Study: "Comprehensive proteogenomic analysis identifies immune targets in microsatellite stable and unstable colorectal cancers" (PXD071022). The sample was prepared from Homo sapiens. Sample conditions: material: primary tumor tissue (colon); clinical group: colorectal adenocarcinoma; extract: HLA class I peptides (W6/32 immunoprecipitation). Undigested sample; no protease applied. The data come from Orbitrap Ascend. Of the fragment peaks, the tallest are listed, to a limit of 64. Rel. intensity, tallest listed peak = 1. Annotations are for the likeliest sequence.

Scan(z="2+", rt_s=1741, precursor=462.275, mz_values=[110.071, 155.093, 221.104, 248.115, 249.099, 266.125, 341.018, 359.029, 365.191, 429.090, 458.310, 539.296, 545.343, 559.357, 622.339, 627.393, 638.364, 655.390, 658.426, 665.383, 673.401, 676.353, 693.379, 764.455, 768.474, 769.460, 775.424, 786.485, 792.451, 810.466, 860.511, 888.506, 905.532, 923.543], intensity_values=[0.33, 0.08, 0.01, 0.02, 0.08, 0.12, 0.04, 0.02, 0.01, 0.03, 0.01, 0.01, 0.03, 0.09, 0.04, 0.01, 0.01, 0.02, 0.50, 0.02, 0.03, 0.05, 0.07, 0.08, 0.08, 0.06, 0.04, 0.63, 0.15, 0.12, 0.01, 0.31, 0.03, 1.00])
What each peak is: 110.071 immonium H | 248.115 b2-H2O | 249.099 b2-NH3 | 266.125 b2 | 365.191 b3 | 458.310 y4 | 559.357 y5 | 622.339 b5 | 658.426 y6 | 665.383 a6 | 676.353 b6-NH3 | 693.379 b6 | 764.455 a7 | 768.474 y7-H2O | 769.460 y7-NH3 | 775.424 b7-NH3 | 786.485 y7 | 792.451 b7 | 923.543 p
Matches: {"HQVTRAVL": "99%"}
PTMs: none
Formula: C40H70N14O11
Calculated mass: 922.5348 Da
Explained intensity: 82%
Bonds covered: 7 of 7
Protein's organism: Homo sapiens
Order not shown by the fragments: none